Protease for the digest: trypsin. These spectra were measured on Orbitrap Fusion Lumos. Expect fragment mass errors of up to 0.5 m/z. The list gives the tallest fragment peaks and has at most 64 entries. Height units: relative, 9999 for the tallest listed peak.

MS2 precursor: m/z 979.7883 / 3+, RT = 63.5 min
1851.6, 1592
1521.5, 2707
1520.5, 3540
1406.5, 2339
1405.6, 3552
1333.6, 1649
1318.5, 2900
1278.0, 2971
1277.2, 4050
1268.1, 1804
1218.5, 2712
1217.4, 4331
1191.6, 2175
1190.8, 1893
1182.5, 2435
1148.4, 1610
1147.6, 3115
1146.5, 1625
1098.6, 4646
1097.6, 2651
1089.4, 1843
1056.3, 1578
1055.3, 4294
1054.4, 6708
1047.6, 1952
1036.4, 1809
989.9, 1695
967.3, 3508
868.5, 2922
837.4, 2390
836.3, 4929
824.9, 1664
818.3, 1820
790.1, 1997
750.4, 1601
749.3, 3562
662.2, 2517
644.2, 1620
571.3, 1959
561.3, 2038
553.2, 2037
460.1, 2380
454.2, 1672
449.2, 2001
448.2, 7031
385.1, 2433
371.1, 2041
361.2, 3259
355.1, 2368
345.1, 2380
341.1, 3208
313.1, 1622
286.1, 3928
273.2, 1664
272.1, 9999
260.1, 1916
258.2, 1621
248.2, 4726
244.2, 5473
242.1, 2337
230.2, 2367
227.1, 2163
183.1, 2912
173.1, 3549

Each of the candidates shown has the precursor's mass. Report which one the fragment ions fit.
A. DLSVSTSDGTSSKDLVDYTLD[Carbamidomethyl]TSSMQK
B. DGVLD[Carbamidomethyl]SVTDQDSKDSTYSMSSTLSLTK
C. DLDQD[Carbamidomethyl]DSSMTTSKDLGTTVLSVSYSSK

B, namely DGVLD[Carbamidomethyl]SVTDQDSKDSTYSMSSTLSLTK. b and y ions that find a matching peak: 3 for A, 26 for B and 6 for C.

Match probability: 90%
Explained peaks:
  173.1 b2
  244.2 a3
  248.2 y2
  272.1 b3
  361.2 y3
  385.1 b4
  448.2 y4
  449.2 y4+i
  561.3 y5
  644.2 b6
  662.2 y6
  749.3 y7
  750.4 y7+i
  818.3 y8-H2O
  824.9 y15(2+)
  836.3 y8
  837.4 y8+i
  868.5 y16(2+)
  967.3 y9
  989.9 y18(2+)
  1036.4 y10-H2O
  1047.6 y19(2+)
  1054.4 y10
  1055.3 y10+i
  1147.6 y21(2+)
  1190.8 y22(2+)
  1217.4 y11
  1218.5 y11+i
  1268.1 y23-H2O(2+)
  1277.2 y23(2+)
  1318.5 y12
  1333.6 y24(2+)
  1405.6 y13
  1406.5 y13+i
  1520.5 y14
  1521.5 y14+i